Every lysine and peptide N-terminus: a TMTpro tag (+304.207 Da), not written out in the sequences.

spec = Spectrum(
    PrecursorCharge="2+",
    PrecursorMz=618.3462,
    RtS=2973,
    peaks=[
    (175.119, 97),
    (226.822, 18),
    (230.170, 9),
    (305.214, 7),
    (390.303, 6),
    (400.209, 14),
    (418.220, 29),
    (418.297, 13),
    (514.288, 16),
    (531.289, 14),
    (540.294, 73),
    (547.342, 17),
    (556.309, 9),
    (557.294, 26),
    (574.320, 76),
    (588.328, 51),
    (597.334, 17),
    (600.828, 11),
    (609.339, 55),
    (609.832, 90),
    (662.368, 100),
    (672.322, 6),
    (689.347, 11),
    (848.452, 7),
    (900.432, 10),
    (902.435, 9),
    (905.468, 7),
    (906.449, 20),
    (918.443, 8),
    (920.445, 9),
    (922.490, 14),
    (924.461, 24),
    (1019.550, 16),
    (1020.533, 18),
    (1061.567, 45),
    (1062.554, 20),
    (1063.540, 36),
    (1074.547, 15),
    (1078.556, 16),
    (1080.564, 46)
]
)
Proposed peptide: LEDWGRR (confidence 0.99)
Molecular formula: C48[13C]7H87N15[15N]2O15 | Monoisotopic mass: 1234.6743 Da | Cleavages seen: 6 of 6 | Precursor neutral mass: 1234.678 Da | Order taken from the database: none
Identified fragments: 175.119 -> y1, 574.320 -> y4, 689.347 -> y5, 418.297 -> b1, 547.342 -> b2, 662.368 -> b3, 848.452 -> b4, 905.468 -> b5, 1061.567 -> b6, 531.289 -> b6++, 556.309 -> y4-H2O, 557.294 -> y4-NH3, 672.322 -> y5-NH3, 390.303 -> a1, 609.339 -> p-H2O++, 609.832 -> p-NH3++, 400.209 -> int WGR, 305.214 -> tag ion

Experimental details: Proteolytic enzyme: trypsin. For these measurements the instrument was Orbitrap Fusion Lumos.